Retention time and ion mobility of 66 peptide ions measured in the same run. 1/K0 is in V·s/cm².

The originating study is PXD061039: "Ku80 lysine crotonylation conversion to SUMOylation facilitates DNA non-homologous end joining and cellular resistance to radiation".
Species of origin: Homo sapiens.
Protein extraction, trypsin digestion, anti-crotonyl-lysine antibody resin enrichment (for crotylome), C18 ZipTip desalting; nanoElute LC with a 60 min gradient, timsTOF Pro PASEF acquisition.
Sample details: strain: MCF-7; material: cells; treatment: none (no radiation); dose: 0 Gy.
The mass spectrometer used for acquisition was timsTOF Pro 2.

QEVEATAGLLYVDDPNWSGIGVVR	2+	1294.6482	77.0	1.324
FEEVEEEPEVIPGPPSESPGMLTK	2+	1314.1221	56.9	1.331
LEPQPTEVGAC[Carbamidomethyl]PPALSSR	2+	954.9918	33.2	1.147
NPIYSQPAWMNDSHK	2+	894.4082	27.9	1.123
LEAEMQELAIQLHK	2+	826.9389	44.1	1.162
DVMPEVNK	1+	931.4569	14.0	1.215
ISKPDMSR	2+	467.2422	4.4	0.815
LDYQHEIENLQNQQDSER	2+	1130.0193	33.6	1.220
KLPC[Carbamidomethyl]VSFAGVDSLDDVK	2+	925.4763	52.3	1.144
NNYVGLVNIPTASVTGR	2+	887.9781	53.8	1.111
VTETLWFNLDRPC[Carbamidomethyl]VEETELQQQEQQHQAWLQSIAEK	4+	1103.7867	75.0	0.970
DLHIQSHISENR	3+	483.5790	9.5	0.828
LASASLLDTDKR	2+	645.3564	16.4	1.017
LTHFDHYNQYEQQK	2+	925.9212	9.1	1.121
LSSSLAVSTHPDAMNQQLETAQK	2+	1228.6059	30.9	1.339
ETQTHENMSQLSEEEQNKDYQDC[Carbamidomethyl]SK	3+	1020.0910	11.0	1.060
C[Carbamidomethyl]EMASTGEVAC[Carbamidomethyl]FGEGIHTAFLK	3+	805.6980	55.9	1.050
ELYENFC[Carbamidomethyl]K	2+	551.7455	20.8	0.898
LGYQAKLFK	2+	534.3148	31.6	0.915
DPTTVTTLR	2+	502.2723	15.5	0.845
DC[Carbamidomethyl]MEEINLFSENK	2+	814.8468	52.5	1.055
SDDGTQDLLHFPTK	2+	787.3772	38.5	1.077
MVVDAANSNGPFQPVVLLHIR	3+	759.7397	67.7	0.910
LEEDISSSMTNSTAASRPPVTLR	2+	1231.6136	38.0	1.328
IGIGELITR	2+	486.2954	43.5	0.844
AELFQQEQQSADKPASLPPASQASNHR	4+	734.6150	23.3	1.019
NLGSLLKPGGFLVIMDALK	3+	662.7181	84.2	0.965
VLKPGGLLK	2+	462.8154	14.3	0.850
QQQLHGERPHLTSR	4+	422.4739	4.1	0.762
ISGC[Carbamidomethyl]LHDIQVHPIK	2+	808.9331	21.6	1.089
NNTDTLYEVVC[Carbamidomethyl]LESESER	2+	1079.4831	58.6	1.192
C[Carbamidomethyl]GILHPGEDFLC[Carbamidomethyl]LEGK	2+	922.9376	52.0	1.135
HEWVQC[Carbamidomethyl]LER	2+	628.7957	17.3	0.928
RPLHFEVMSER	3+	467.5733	14.8	0.818
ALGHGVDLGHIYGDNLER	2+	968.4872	34.5	1.179
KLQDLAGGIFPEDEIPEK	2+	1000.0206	54.4	1.174
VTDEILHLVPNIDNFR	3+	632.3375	70.0	0.860
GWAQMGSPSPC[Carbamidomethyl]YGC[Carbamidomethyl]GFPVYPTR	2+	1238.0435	58.1	1.278
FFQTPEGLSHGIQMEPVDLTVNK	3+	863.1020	62.5	0.968
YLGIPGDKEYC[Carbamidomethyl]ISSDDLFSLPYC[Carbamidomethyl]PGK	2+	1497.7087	75.6	1.353
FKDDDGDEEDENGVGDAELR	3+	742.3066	18.8	0.879
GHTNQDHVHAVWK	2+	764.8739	1.7	1.012
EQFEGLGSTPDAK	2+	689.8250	22.2	0.973
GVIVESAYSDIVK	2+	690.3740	43.9	1.020
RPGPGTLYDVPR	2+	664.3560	18.1	0.989
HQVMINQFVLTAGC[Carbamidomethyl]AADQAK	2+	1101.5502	46.4	1.251
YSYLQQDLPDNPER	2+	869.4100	34.7	1.079
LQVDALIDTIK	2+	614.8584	59.9	0.971
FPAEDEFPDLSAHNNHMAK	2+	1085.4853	32.6	1.212
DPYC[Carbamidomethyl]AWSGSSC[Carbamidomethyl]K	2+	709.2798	17.3	0.968
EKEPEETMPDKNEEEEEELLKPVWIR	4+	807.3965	49.7	1.048
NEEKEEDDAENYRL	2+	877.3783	14.0	1.077
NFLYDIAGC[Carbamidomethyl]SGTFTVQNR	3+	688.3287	63.0	0.963
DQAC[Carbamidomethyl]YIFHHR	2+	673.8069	9.6	0.985
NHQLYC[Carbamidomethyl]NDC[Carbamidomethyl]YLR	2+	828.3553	15.2	1.055
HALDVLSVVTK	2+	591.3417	39.0	0.922
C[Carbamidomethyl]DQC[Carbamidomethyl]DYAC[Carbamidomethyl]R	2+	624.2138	4.6	0.907
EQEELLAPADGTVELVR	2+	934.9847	54.4	1.138
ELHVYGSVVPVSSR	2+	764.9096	29.1	1.048
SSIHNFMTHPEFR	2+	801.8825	22.4	1.084
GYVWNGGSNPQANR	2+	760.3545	16.2	1.028
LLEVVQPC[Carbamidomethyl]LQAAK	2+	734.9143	43.0	1.028
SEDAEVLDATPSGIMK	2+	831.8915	42.1	1.073
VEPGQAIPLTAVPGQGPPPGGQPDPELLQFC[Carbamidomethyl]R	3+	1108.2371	72.7	1.103
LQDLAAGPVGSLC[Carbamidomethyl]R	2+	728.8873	37.4	1.008
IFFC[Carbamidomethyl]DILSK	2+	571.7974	60.2	0.903